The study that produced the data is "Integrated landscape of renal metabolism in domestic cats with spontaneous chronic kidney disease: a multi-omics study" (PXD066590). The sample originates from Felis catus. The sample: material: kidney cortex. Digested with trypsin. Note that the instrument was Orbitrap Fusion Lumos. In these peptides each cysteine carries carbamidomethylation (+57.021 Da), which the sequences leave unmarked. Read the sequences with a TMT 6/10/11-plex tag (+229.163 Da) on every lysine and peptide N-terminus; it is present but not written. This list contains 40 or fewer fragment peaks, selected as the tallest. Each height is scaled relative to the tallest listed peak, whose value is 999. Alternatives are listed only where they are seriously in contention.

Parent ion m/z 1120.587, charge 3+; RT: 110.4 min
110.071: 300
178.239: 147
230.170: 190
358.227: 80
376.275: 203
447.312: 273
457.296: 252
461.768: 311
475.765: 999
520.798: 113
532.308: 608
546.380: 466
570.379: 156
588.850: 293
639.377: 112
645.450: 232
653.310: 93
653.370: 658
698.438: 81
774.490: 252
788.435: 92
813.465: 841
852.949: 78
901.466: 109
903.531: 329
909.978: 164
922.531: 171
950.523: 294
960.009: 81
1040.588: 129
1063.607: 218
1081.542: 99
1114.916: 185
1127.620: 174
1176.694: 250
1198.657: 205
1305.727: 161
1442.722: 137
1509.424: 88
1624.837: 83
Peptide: AGVLAGDHLIEVNGENVEDASHEEVVAK
Certainty: almost certain
PTMs: only the fixed ones
Formula: C139[13C]8H237N37[15N]2O50
Monoisotopic mass: 3358.7411 Da
Bond coverage: 22 of 27
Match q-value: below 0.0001
Measured neutral mass: 3358.739 Da
Order not fixed by the main ion series: A1-G2, A5-G6, V12-G14, E18-D19
Ions assigned:
110.071: 300 H immonium
178.239: 147 none
230.170: 190 tag ion
358.227: 80 b(2)
376.275: 203 y(1)
447.312: 273 y(2)
457.296: 252 b(3)
461.768: 311 none
475.765: 999 b(8)++
520.798: 113 y(7)++
532.308: 608 b(9)++
546.380: 466 y(3)
570.379: 156 b(4)
588.850: 293 b(10)++
639.377: 112 none
645.450: 232 y(4)
653.310: 93 none
653.370: 658 b(11)++
698.438: 81 b(6)
774.490: 252 y(5)
788.435: 92 b(14)++
813.465: 841 b(7)
852.949: 78 b(15)++
901.466: 109 b(16)-NH3++
903.531: 329 y(6)
909.978: 164 b(16)++
922.531: 171 a(8)
950.523: 294 b(8)
960.009: 81 none
1040.588: 129 y(7)
1063.607: 218 b(9)
1081.542: 99 b(19)++
1114.916: 185 precursor-NH3+++
1127.620: 174 y(8)
1176.694: 250 b(10)
1198.657: 205 y(9)
1305.727: 161 b(11)
1442.722: 137 y(11)
1509.424: 88 none
1624.837: 83 none